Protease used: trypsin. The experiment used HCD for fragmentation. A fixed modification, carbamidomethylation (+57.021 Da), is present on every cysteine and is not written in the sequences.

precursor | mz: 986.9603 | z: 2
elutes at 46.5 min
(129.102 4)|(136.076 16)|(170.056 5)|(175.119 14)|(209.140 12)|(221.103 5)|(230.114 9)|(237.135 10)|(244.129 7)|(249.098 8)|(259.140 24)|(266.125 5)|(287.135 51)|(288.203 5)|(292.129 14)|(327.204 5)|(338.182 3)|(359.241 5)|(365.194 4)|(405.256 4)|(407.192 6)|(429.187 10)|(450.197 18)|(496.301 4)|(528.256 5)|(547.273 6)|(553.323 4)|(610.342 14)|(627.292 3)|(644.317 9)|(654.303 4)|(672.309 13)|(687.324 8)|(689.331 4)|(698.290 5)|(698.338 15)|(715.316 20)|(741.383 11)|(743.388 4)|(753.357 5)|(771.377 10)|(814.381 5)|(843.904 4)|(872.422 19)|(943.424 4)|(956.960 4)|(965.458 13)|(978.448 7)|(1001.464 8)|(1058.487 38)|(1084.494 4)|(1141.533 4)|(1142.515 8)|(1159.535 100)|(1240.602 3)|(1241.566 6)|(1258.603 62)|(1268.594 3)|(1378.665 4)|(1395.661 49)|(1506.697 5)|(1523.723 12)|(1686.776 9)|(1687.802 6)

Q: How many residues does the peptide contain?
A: The peptide has 18 residues.

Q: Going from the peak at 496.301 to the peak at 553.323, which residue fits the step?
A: The peaks are 57.022 apart, matching glycine (G) with residue mass 57.021.

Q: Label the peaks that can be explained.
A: 136.076 -> immonium Y, 170.056 -> b2-H2O, 175.119 -> y1, 209.140 -> int HV-CO, 237.135 -> int HV, 259.140 -> a3, 266.125 -> int QH, 287.135 -> b3, 288.203 -> y2, 292.129 -> int YQ, 338.182 -> int HVT, 359.241 -> y3, 365.194 -> int QHV, 429.187 -> int YQH, 450.197 -> b4, 496.301 -> y4, 528.256 -> int VYQH, 553.323 -> y5, 610.342 -> y6, 687.324 -> a6, 689.331 -> y13-H2O++, 698.290 -> b6-NH3, 698.338 -> y13++, 715.316 -> b6, 741.383 -> y7, 753.357 -> y14-H2O++, 814.381 -> b7, 872.422 -> y8, 978.448 -> precursor-NH3++, 1001.464 -> y9, 1058.487 -> y10, 1141.533 -> y11-H2O, 1142.515 -> y11-NH3, 1159.535 -> y11, 1240.602 -> y12-H2O, 1241.566 -> y12-NH3, 1258.603 -> y12, 1395.661 -> y13, 1506.697 -> y14-NH3, 1523.723 -> y14, 1686.776 -> y15

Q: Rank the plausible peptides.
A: [Carbamyl]-SGVYQHVTGEMMGGHAIR [0.99]